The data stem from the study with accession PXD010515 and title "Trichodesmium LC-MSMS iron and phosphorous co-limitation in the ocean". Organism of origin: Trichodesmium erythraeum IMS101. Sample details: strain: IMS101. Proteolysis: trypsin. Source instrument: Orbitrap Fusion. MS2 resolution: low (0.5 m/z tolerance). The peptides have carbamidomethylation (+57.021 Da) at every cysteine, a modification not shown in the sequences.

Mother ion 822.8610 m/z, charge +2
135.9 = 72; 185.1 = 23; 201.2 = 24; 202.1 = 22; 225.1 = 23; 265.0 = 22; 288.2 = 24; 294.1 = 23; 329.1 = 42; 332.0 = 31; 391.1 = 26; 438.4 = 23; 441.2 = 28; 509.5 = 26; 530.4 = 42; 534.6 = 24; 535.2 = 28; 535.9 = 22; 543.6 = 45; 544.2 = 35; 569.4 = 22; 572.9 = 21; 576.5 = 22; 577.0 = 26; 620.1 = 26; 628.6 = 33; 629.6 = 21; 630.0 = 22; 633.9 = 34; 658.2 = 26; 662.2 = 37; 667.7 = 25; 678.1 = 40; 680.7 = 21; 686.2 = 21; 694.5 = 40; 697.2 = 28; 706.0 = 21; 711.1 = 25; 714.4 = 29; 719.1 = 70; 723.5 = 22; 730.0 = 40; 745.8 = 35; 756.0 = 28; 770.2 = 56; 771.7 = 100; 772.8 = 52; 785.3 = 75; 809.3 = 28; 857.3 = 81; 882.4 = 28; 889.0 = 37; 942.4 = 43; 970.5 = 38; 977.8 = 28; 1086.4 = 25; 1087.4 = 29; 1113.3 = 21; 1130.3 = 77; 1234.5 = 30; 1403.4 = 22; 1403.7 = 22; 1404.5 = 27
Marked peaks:
y2 +LR 288.2
y5 +CTE 678.1
y7 +YE 970.5
y8 +C 1130.3
y10 +SW 1403.4
b3 +IQS 329.1
y8-NH3 1113.3
b2-NH3 225.1
b5-NH3 658.2
Y immonium 135.9
Leading candidate: IQSWCYECTELR (90%)
Modified residues: only the fixed ones
Elemental formula: C70H105N19O23S2
Error: +0.1 ppm
Explained intensity: 18%
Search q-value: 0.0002
Organism: Trichodesmium erythraeum